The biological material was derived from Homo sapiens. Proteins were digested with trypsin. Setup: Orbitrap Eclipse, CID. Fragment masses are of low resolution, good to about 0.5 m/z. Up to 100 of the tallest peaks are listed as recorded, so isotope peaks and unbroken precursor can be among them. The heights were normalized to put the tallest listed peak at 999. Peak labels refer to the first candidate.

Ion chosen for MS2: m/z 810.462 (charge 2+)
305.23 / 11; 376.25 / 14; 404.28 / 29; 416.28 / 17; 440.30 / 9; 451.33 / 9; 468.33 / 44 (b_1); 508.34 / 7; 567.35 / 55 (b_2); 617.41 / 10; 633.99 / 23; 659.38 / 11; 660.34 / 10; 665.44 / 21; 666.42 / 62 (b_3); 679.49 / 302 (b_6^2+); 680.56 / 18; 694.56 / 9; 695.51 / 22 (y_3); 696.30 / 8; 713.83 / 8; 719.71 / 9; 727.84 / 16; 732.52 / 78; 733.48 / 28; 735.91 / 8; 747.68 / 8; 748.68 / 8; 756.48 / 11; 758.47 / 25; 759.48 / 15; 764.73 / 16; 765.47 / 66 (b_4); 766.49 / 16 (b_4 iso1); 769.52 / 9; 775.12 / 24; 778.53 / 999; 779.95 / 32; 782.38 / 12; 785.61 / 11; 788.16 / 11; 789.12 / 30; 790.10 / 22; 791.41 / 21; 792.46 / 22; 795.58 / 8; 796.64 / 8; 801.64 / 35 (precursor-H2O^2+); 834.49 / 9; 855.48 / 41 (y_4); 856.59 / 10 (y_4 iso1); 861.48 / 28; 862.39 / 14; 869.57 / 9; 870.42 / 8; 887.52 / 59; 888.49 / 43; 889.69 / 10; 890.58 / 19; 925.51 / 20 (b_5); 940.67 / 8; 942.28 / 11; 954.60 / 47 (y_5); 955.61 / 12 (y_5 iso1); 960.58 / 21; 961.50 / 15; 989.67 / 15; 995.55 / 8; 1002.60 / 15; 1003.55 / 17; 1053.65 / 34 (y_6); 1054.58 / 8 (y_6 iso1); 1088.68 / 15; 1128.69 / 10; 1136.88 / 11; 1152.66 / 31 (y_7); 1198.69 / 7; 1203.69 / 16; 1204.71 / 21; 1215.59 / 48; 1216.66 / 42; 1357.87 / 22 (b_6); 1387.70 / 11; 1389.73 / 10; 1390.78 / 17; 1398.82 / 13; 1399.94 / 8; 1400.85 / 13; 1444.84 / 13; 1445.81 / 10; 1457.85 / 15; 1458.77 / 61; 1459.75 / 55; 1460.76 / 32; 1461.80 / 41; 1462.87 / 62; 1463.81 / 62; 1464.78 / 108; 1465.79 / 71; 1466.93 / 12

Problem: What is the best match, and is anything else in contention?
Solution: [TMTpro]-YVVVC[Carbamidomethyl]K[TMTpro]PM[Oxidation] (0.95)

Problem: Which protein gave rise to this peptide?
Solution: Rhodopsin (RHO, P08100), residues 136 to 143.

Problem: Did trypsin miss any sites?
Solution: No, none.